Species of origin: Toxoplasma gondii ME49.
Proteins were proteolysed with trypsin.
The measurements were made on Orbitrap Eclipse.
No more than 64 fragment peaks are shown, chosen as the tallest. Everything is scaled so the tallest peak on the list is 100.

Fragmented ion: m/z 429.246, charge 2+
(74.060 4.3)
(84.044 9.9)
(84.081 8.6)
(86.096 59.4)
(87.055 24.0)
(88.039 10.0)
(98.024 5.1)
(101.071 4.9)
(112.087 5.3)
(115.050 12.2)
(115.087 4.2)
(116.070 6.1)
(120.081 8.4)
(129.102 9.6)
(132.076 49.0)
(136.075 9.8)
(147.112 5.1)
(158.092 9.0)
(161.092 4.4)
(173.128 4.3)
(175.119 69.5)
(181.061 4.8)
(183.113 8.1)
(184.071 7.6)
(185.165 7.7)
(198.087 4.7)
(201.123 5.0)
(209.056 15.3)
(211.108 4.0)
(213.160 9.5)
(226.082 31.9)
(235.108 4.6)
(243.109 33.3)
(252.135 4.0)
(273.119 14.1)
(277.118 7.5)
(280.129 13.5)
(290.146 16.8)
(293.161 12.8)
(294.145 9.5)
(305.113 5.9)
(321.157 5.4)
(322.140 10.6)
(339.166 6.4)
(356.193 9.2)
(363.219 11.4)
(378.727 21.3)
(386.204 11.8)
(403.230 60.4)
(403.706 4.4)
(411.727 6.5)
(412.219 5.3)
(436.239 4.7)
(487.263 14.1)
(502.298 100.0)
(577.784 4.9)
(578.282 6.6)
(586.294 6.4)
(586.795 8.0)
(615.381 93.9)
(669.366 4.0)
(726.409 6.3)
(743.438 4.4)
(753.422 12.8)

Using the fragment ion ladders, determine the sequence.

The precursor has m/z 429.246 and charge 2+, which gives a neutral mass of 856.477 Da.

y ions, from the C-terminus, starting at water plus a proton (19.018):
y1 175.119: +156.101 = R
y2 290.146: +115.027 = D
y3 403.230: +113.084 = L/I
y4 502.298: +99.068 = V
y5 615.381: +113.083 = L/I
y6 743.438: +128.057 = Q
Gap between the last y ion and the whole peptide (MH+): 114.05 = N

b series (read from the N-terminus; start 1.007, a proton):
b2 243.109: +242.102 = tentatively N + Q, order unknown
b3 356.193: +113.084 = L/I

Peptide matched to the spectrum: NQLVLDR, computed mass 856.477 Da. The steps do not tell L from I, so the letters chosen there are not shown by the ladders.

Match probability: 99%
Annotated peaks: y_1 at 175.119 | y_2 at 290.146 | y_3 at 403.230 | y_4 at 502.298 | y_5 at 615.381 | y_6 at 743.438 | b_2 at 243.109 | b_3 at 356.193 | y_1-NH3 at 158.092 | y_2-NH3 at 273.119 | y_3-NH3 at 386.204 | y_6-NH3 at 726.409 | y_6-H2O++ at 363.219 | b_2-NH3 at 226.082 | b_3-NH3 at 339.166 | a_1 at 87.055 | LV-CO internal at 185.165 | LV internal at 213.160 | Imm-Q-NH3 at 84.044 | Imm-L/I at 86.096 | Imm-D at 88.039 | Imm-Q at 101.071 | Imm-R-NH3 at 112.087